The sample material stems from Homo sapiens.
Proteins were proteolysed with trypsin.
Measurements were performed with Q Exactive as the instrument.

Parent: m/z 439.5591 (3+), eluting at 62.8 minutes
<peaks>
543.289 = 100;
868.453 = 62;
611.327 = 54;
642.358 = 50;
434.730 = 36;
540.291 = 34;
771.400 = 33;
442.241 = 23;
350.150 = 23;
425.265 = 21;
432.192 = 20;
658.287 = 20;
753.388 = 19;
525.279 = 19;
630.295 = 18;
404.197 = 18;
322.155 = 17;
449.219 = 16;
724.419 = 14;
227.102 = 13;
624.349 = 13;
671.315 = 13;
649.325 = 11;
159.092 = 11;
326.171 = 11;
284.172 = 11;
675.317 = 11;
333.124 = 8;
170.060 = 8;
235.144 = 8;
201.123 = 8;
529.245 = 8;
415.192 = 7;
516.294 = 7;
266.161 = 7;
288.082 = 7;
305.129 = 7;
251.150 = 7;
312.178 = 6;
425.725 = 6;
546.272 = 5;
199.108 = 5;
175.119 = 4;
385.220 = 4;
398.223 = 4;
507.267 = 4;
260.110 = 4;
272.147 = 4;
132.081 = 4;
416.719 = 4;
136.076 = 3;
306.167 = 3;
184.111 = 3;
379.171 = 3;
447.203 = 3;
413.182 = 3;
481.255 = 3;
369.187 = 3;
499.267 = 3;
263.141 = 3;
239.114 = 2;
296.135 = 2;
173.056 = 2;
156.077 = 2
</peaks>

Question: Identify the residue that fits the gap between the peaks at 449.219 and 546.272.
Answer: Observed difference: 97.053. Matching residue: proline (P). Residue mass: 97.053.

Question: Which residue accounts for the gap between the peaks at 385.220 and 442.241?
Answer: gap=57.021; residue=glycine (G); residue mass=57.021

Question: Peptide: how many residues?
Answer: Its length is 11 residues.

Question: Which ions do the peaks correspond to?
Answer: 136.076: immonium Y | 159.092: immonium W | 199.108: internal-PE-CO | 201.123: internal-VT | 227.102: internal-PE | 239.114: internal-TH | 263.141: y_5-H2O++ | 266.161: y_2-H2O+ | 272.147: y_5++ | 284.172: y_2+ | 296.135: internal-GTH | 322.155: a_2+ | 326.171: internal-VPE | 350.150: b_2+ | 385.220: y_3+ | 425.725: y_8-H2O++ | 434.730: y_8++ | 442.241: y_4+ | 449.219: b_3+ | 525.279: y_5-H2O+ | 543.289: y_5+ | 546.272: b_4+ | 624.349: y_6-H2O+ | 642.358: y_6+ | 675.317: b_5+ | 753.388: y_7-H2O+ | 771.400: y_7+ | 868.453: y_8+

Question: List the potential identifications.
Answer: WYVPEVTGTHK (99%)

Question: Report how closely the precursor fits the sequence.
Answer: theoretical_mz=439.5593; error=-0.5 ppm.